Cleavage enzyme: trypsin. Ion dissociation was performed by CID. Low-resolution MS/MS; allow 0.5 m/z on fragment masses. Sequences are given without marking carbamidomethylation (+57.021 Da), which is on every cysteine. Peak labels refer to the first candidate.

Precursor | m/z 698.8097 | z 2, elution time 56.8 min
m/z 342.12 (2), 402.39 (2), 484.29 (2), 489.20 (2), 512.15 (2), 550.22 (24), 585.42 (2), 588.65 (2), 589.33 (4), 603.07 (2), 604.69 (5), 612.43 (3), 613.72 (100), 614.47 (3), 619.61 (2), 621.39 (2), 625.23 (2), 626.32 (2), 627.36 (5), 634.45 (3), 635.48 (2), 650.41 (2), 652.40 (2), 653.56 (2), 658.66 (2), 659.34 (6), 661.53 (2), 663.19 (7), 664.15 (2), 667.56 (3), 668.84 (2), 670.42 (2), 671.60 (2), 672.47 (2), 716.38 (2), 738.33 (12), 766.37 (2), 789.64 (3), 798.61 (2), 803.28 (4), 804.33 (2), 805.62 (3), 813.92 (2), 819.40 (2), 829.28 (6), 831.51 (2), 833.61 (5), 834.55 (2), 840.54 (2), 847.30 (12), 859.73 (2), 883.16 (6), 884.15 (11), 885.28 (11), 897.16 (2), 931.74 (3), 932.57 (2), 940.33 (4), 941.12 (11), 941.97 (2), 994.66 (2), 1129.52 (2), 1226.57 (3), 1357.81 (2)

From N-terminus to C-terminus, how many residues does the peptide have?
The peptide is 12 residues long.

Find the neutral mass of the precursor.
First m/z − 1.00728, then × 2: 1395.605 Da.

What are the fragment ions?
  550.22 y4+
  738.33 y6+ +GM
  885.28 y7+ +F
  1226.57 y10+ +PDE
  613.72 y10++
  512.15 b5+
  659.34 b6+ +F
  847.30 b8+ +GM
  663.19 y5-H2O+
  829.28 b8-H2O+
  664.15 y5-H2O+ M+1

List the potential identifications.
GLPDEFGMPYDR [near certain]

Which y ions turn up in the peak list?
y4, y6, y7 and y10.

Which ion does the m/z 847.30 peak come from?
Peak m/z 847.30 -> b8+: the first 8 residues (GLPDEFGM), charge 1+.

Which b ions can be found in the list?
b5, b6 and b8.